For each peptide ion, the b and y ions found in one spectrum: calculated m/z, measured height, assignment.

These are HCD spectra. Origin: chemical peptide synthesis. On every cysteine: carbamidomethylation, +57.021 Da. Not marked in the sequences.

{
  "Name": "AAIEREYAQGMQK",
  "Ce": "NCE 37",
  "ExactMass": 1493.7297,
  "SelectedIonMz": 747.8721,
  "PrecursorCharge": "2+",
  "moz": [143.081, 147.113, 256.166, 275.171, 406.212, 463.233, 516.759, 541.309, 545.270, 555.772, 591.292, 662.329, 670.352, 825.392, 833.415, 904.452, 1032.511, 1089.532, 1110.536, 1220.573, 1239.579, 1348.631],
  "int": [9, 33, 3, 22, 10, 29, 3, 12, 11, 5, 3, 3, 18, 5, 33, 49, 47, 100, 3, 45, 3, 14],
  "label": ["b2", "y1", "b3", "y2", "y3", "y4", "b9 2+", "b5", "b10 2+", "y9 2+", "y5", "y6", "b6", "y7", "b7", "b8", "b9", "b10", "y9", "b11", "y10", "b12"]
}

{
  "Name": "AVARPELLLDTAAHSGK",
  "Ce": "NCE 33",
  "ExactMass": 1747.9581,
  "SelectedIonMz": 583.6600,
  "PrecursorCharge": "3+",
  "moz": [147.113, 171.113, 204.134, 285.653, 291.166, 312.677, 336.177, 369.219, 393.691, 398.251, 425.761, 428.225, 450.233, 482.303, 499.262, 539.816, 570.299, 590.340, 624.346, 671.347, 737.430, 754.415, 773.423, 786.374, 789.934, 839.468, 850.515, 899.458, 963.599, 1012.542, 1078.625, 1321.747],
  "int": [8, 7, 3, 2, 13, 1, 8, 12, 6, 7, 13, 21, 9, 4, 23, 2, 25, 6, 38, 34, 100, 3, 4, 72, 19, 4, 95, 32, 8, 3, 10, 2],
  "label": ["y1", "b2", "y2", "y6 2+", "y3", "b6 2+", "y7 2+", "b7 2+", "y8 2+", "b4", "b8 2+", "y4", "y9 2+", "b9 2+", "y5", "b10 2+", "y6", "b11 2+", "b6", "y7", "b7", "y14 2+", "b15 2+", "y8", "y15 2+", "y16 2+", "b8", "y9", "b9", "y10", "b10", "b13"]
}

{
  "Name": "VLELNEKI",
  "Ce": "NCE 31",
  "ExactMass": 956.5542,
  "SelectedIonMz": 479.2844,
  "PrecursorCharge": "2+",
  "moz": [132.102, 213.160, 260.197, 342.202, 389.239, 429.750, 503.282, 616.366, 745.409, 858.493],
  "int": [9, 49, 28, 11, 10, 4, 23, 36, 100, 48],
  "label": ["y1", "b2", "y2", "b3", "y3", "y7 2+", "y4", "y5", "y6", "y7"]
}